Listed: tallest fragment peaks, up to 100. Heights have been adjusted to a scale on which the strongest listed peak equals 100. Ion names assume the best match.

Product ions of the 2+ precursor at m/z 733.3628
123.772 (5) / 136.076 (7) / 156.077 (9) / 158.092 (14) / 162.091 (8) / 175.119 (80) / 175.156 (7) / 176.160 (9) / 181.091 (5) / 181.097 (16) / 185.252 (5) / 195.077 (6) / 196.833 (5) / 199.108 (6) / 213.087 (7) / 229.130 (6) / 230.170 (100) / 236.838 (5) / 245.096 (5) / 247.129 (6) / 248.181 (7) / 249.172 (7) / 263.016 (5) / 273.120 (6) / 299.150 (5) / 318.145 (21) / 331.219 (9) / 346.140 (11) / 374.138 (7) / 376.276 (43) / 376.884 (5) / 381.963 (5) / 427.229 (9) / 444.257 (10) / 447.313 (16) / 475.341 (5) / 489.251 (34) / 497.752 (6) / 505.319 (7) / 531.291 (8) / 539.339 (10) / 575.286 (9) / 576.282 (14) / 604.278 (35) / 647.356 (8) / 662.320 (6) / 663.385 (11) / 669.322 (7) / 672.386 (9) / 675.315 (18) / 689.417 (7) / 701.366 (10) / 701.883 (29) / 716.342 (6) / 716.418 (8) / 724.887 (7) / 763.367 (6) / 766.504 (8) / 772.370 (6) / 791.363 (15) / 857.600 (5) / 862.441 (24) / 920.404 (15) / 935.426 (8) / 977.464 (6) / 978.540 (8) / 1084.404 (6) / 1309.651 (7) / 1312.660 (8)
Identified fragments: 175.119: y1 +R, 444.257: y4 +PTA, 531.291: y5 +S, 862.441: y8 +APY, 977.464: y9 +D, 489.251: b3 +[+229.1629]-GSD, 604.278: b4 +D, 675.315: b5 +A, 772.370: b6 +P, 935.426: b7 +Y, 158.092: y1-NH3, 229.130: y2-NH3, 427.229: y4-NH3, 576.282: a4, 136.076: imm. Y, 230.170: intact tag
Best match: [+229.1629]-GSDDAPYSPTAR (very strong)
Formula: C59[13C]4H97N16[15N]O23
Precursor error: +4.3 ppm
Intensity explained: 44%
Cleavages seen: 7 of 11
Protein's organism: Mus musculus
Observed mass: 1464.711 Da
Order taken from the database: G1-D3, P9-A11
Likely interfering peptide: [+229.1629]-SEESEEPM[+15.9949]ETDQNAK[+229.1629]/3 at m/z 733.35, with 376.276: y1, 447.313: y2, 575.286: b3, 662.320: b4, 689.417: y4, 791.363: b5, 920.404: b6

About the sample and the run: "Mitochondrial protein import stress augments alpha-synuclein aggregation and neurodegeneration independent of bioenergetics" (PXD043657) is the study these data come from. organism=Mus musculus. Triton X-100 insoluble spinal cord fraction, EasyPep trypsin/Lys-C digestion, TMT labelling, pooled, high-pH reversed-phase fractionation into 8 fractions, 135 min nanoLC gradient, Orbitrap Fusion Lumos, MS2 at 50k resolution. Sample details: material: spinal cord, Triton X-100 insoluble fraction; extract: 0.5% Triton X-100 insoluble fraction. The digestion used trypsin. Mass spectrometer used: Orbitrap Fusion Lumos.